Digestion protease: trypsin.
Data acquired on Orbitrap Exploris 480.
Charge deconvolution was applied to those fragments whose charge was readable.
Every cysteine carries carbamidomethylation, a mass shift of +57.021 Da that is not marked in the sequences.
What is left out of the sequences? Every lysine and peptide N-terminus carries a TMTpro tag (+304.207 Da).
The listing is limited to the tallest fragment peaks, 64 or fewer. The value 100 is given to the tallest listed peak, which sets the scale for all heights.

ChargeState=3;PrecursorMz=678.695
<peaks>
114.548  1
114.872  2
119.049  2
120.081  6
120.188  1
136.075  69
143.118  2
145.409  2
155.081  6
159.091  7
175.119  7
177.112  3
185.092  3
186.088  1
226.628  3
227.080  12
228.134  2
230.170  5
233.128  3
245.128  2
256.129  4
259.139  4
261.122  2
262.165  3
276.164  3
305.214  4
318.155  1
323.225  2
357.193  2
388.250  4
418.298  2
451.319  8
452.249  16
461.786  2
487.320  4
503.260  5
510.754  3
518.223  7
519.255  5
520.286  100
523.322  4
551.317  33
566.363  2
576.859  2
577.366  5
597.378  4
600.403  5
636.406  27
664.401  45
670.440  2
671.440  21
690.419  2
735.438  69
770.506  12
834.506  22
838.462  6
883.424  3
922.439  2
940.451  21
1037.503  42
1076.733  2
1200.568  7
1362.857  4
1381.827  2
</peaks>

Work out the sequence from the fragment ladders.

The precursor's neutral mass is 2033.063 Da, given m/z 678.695 and charge 3+.

y series, reading in from the C-terminus, initial value water plus a proton (19.018):
y1 175.119: +156.101 = R
y2 276.164: +101.045 = T
y4 520.286: +244.122 = perhaps F + P, or L/I + M (order unknown)
y? 883.424: +363.138 = an unresolved gap
y? 940.451: +57.027 = G
y? 1037.503: +97.052 = P
y? 1200.568: +163.065 = Y
Gap from the last y ion to MH+: 833.50 = an unresolved gap

b ladder, read from the N-terminal end, beginning with a proton (1.007):
b1 452.249: +451.242 = M(+15.99) with the terminal +304.21
b2 551.317: +99.068 = V
b3 664.401: +113.084 = L/I
b4 735.438: +71.037 = A
b5 834.506: +99.068 = V

So far the sequence reads M[+15.9949]VLAVYPG[363.138][244.122]TR, with masses in place of the unread parts. I and L are not distinguished.

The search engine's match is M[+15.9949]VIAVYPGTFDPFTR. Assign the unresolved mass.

TFD weighs 363.143, for the gap of 363.138.
PF weighs 244.121, for the gap of 244.122.
Its calculated mass is 2033.062 Da, and the precursor gives 2033.063.

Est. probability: 99%
Assigned peaks:
120.081,immonium F
136.075,immonium Y
155.081,internal PG
175.119,y1
233.128,internal YP-CO
245.128,internal PF
256.129,internal PGT
259.139,y2-NH3
261.122,internal YP
276.164,y2
305.214,intact tag
452.249,b1
487.320,b2-CH4SO
503.260,y4-NH3
518.223,internal PGTFD
519.255,y9++
520.286,y4
523.322,a2
551.317,b2
600.403,b3-CH4SO
636.406,a3
664.401,b3
671.440,b4-CH4SO
735.438,b4
770.506,b5-CH4SO
834.506,b5
883.424,y7
922.439,y8-H2O
940.451,y8
1037.503,y9
1200.568,y10